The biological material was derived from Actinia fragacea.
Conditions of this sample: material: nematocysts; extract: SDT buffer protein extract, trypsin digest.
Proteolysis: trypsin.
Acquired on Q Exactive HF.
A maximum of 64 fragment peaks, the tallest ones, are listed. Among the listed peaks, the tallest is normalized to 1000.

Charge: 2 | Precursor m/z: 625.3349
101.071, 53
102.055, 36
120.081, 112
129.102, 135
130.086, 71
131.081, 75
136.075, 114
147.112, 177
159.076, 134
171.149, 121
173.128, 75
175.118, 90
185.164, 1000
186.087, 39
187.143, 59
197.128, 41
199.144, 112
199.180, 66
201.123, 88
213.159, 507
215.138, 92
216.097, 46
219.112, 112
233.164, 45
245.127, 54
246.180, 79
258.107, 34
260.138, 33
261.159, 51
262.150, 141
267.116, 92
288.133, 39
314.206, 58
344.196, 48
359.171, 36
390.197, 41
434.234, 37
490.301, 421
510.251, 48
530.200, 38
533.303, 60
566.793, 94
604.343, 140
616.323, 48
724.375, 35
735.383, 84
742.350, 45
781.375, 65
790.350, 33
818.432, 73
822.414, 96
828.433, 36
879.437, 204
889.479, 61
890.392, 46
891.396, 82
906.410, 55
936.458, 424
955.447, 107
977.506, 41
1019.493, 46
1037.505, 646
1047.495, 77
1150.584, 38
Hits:
1) VLTGGSMNPFVK | secure
Modifications: none; Elemental formula: C56H92N14O16S; Theoretical neutral mass: 1248.6536 Da; Precursor error: +1.3 ppm; Matched intensity: 69%; Bonds covered: 10 of 11; From protein: alanine transaminase (LOC116300404, A0A6P8ICA3); Residues: 39-50
Identified fragments: 147.112 is y1, 246.180 is y2, 490.301 is y4, 604.343 is y5, 735.383 is y6, 822.414 is y7, 879.437 is y8, 936.458 is y9, 1037.505 is y10, 1150.584 is y11, 213.159 is b2, 314.206 is b3, 129.102 is y1-H2O, 130.086 is y1-NH3, 1019.493 is y10-H2O, 510.251 is y10-H2O²⁺, 566.793 is y11-H2O²⁺, 742.350 is b8-H2O, 185.164 is a2, 616.323 is precursor-H2O²⁺, 131.081 is internal-TG-CO, 159.076 is internal-TG, 187.143 is internal-LT-CO, 197.128 is internal-LT-H2O, 215.138 is internal-LT, 216.097 is internal-TGG, 245.127 is internal-PF, 344.196 is internal-PFV, 359.171 is internal-NPF, 120.081 is F immonium